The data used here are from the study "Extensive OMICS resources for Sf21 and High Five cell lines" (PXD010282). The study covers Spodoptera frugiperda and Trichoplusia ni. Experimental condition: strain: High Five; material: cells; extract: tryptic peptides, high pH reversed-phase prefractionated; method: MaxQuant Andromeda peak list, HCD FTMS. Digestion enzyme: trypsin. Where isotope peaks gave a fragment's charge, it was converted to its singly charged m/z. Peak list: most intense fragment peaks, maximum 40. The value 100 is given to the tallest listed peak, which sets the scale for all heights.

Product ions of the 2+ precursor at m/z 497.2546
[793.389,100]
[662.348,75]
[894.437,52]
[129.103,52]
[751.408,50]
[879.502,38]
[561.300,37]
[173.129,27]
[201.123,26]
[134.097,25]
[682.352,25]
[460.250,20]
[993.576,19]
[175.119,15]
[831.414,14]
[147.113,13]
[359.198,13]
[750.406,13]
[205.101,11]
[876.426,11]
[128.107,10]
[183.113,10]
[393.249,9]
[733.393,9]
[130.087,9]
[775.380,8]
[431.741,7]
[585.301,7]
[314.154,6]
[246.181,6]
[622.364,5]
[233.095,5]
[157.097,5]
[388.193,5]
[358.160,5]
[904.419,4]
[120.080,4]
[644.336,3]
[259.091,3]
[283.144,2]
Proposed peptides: {"VTMTTGLDR": "99%"}
Modifications: none; Elemental formula: C40H72N12O15S; Matched intensity: 54%; Cleavages seen: 6 of 8; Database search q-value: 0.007; Neutral mass: 992.495 Da; Order not fixed by the main ion series: G6-D8
Identified fragments:
[793.389,100] y7+
[662.348,75] y6+
[894.437,52] y8+
[129.103,52] unassigned
[751.408,50] unassigned
[879.502,38] unassigned
[561.300,37] y5+
[173.129,27] a2+
[201.123,26] b2+
[134.097,25] unassigned
[682.352,25] unassigned
[460.250,20] y4+
[993.576,19] unassigned
[175.119,15] y1+
[831.414,14] unassigned
[147.113,13] unassigned
[359.198,13] unassigned
[750.406,13] unassigned
[205.101,11] int TM-CO
[876.426,11] y8-H2O+
[128.107,10] unassigned
[183.113,10] b2-H2O+
[393.249,9] unassigned
[733.393,9] unassigned
[130.087,9] unassigned
[775.380,8] y7-H2O+
[431.741,7] unassigned
[585.301,7] unassigned
[314.154,6] b3-H2O+
[246.181,6] unassigned
[622.364,5] unassigned
[233.095,5] int TM
[157.097,5] unassigned
[388.193,5] y7-H2O++
[358.160,5] unassigned
[904.419,4] unassigned
[120.080,4] unassigned
[644.336,3] y6-H2O+
[259.091,3] unassigned
[283.144,2] unassigned